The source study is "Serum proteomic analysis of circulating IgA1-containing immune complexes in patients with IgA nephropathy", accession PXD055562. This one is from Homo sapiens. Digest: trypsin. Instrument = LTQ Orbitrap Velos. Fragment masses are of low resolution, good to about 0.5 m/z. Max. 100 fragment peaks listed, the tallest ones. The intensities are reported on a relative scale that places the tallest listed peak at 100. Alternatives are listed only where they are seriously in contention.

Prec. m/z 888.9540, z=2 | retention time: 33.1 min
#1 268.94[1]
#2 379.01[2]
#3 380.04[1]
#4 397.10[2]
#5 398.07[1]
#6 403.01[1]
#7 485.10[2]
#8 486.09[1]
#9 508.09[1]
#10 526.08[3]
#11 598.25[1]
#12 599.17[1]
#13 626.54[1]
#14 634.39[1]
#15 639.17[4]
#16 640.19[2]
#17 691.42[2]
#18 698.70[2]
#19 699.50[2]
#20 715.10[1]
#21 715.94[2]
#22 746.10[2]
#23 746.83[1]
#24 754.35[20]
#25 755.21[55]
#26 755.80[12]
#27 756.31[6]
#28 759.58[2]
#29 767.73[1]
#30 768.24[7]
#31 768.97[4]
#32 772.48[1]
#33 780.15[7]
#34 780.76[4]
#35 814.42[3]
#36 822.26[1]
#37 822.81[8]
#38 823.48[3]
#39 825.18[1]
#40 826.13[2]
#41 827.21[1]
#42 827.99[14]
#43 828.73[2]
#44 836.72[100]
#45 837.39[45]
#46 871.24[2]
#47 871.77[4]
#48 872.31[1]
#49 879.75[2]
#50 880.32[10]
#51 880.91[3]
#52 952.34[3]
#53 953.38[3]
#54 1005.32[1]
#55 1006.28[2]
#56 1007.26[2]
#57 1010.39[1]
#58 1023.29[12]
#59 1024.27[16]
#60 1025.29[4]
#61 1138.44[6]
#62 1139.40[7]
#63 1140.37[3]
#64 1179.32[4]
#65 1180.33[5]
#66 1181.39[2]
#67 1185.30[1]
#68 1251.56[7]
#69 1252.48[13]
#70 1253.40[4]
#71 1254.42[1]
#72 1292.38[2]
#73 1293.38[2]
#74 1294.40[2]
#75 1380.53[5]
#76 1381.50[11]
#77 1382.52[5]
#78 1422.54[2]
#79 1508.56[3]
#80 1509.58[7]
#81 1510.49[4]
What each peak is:
526.08  y(4)
639.17  y(5)
768.24  y(6)
1023.29  y(9)
1179.32  y(10)
754.35  b(6)
952.34  b(8)
1138.44  b(10)
1251.56  b(11)
1380.53  b(12)
1508.56  b(13)
755.21  b(13)²⁺
836.72  b(14)²⁺
640.19  y(5)+i
Sequence: LELELRPTGEIEQYS
Confidence in the match: very high
Next best: none close
Modified residues: none
Precursor mass error: -0.4 ppm
Explained intensity: 46%
Protein's organism: Homo sapiens
Peptide ends: one end was not made by the enzyme